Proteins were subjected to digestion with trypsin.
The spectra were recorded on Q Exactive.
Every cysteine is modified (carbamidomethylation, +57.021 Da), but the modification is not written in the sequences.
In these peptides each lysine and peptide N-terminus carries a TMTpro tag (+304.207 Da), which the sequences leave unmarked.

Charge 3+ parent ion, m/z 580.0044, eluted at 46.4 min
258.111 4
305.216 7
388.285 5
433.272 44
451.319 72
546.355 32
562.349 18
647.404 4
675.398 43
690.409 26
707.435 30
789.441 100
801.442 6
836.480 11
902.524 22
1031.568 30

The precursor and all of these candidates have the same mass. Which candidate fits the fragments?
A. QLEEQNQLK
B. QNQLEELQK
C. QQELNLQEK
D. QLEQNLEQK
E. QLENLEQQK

The peptide is QLENLEQQK (E).

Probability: 0.99
Annotation: 305.216 tag ion; 433.272 b_1+; 451.319 y_1+; 546.355 b_2+; 562.349 y_2-NH3+; 647.404 a_3+; 675.398 b_3+; 690.409 y_3-NH3+; 707.435 y_3+; 789.441 b_4+; 836.480 y_4+; 902.524 b_5+; 1031.568 b_6+